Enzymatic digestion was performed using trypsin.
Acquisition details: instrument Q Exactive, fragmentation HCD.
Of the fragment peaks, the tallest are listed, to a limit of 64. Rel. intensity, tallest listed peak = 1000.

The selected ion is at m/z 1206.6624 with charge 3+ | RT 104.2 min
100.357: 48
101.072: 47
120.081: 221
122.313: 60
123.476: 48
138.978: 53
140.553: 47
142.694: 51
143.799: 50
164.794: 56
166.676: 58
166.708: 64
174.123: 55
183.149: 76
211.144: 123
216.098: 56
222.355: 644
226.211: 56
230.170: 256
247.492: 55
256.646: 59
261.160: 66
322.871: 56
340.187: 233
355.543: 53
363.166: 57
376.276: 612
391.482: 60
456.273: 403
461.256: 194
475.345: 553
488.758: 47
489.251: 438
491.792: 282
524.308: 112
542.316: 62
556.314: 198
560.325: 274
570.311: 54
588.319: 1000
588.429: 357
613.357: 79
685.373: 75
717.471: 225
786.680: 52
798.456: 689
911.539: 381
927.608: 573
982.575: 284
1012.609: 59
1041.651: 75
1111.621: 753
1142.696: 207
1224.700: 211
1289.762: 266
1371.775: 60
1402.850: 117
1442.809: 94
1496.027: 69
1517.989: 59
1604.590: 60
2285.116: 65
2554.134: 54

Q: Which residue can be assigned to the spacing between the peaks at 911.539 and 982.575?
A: With a residue mass of 71.037, alanine (A) matches the gap of 71.036.

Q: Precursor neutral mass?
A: Applying (m/z − 1.00728) × 3 yields 3616.965 Da.

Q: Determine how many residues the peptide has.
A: The peptide has 31 residues.

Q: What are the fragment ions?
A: {"101.072": "Q immonium", "120.081": "F immonium", "183.149": "int PL-CO", "211.144": "int PL", "216.098": "int SQ", "230.170": "tag ion", "261.160": "int IF", "340.187": "int PLE", "363.166": "int FTN", "376.276": "y1", "461.256": "a3", "475.345": "y2", "489.251": "b3", "524.308": "int PLLAE", "560.325": "a4", "570.311": "b4-H2O", "588.319": "b4", "588.429": "y3", "685.373": "b5", "717.471": "y4", "798.456": "b6", "911.539": "b7", "927.608": "y6", "982.575": "b8", "1041.651": "y7", "1111.621": "b9", "1142.696": "y8", "1224.700": "b10", "1289.762": "y9", "1371.775": "b11", "1402.850": "y10", "1442.809": "b12"}

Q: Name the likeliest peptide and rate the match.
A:
1. (tmt)-DGSVPLLAEIFAGGC(cam)AGGSQVIFTNPLEIVK(tmt) [99%]

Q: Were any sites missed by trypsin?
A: Zero missed sites.

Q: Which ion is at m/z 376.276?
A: That peak, m/z 376.276, is y1: the last residue (K), charge 1+.

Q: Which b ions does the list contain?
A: b3, b4, b5, b6, b7, b8, b9, b10, b11 and b12.

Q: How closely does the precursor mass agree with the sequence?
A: Error +2.0 ppm vs. calculated m/z 1206.6600.